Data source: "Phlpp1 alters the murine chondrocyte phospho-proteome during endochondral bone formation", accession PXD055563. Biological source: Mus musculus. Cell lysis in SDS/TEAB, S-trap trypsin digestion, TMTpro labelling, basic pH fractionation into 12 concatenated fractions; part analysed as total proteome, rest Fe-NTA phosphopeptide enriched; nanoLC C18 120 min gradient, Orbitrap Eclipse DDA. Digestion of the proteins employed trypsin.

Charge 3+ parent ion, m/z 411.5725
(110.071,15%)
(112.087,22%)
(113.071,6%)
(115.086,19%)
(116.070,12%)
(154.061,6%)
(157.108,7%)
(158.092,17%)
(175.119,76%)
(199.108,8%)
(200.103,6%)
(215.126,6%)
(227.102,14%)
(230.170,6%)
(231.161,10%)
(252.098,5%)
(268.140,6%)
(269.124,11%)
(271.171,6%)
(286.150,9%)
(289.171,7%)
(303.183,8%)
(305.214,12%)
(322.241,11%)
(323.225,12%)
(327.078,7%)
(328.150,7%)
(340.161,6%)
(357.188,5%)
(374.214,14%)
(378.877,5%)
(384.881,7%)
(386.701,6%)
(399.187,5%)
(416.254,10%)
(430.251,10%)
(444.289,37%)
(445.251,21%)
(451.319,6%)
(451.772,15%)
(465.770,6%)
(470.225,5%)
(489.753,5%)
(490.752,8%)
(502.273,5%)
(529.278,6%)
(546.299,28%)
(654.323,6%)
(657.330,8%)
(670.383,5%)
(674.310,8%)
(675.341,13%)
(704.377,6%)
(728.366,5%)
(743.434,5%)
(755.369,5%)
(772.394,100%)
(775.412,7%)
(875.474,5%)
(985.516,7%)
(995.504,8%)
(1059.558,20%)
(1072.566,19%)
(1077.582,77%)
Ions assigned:
  175.119 y(1) +R
  374.214 y(3) +AQ
  445.251 y(4) +A
  546.299 y(5) +T
  675.341 y(6) +E
  772.394 y(7) +P
  386.701 y(7)++
  231.161 b(1)++ +(+304.21)-R
  430.251 b(5)++
  465.770 b(6)++ +A
  157.108 y(1)-H2O
  158.092 y(1)-NH3
  286.150 y(2)-NH3
  357.188 y(3)-NH3
  529.278 y(5)-NH3
  657.330 y(6)-H2O
  755.369 y(7)-NH3
  271.171 b(2)-NH3++
  670.383 b(3)-NH3
  199.108 internal PE-CO
  200.103 internal AQ
  227.102 internal PE
  328.150 internal PET
  399.187 internal PETA
  470.225 internal PETAA
  112.087 immonium R-NH3
  305.214 cleaved tag
Interpretation: (+304.21)-RPETAAQR
Posterior probability: 99%
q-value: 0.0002
Protein match: ERO1-like protein alpha (Ero1a, Q8R180)
Taxon: Mus musculus
Precursor neutral mass: 1231.696 Da